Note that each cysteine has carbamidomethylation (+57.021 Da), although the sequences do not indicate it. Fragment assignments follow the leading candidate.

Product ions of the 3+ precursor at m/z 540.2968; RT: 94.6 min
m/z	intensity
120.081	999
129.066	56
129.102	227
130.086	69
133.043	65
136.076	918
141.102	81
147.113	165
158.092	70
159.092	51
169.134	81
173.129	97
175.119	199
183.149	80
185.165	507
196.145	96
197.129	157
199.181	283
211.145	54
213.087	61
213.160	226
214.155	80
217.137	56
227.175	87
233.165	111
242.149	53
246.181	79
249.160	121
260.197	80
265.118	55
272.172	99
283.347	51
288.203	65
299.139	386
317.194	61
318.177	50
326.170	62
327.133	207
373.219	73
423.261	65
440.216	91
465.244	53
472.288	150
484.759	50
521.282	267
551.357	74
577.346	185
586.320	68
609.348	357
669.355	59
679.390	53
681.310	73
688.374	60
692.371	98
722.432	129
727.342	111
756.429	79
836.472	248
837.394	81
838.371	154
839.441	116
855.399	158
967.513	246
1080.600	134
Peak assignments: 136.076 [Y immonium]; 185.165 [a2]; 609.348 [y5]; 836.472 [y7]; 967.513 [y8]; 213.160 [b2]; 175.119 [y1]; 472.288 [y4]; 1080.600 [y9]; 722.432 [y6]; 272.172 [y2]; 440.216 [YYL internal]; 373.219 [y3]; 158.092 [y1-NH3]
Peptide: IVYYLMNIHVTPR (0.99)
Modifications: none
Chemical formula: C76H119N19O18S
Bonds covered: 10 of 12
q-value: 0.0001
Neutral mass: 1617.869 Da
Residues the ladder does not order: I1-V2

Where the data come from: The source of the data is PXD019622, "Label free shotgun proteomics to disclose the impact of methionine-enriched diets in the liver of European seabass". Sample organism: Dicentrarchus labrax. The peptides result from digestion with trypsin. The instrument in this experiment was Q Exactive.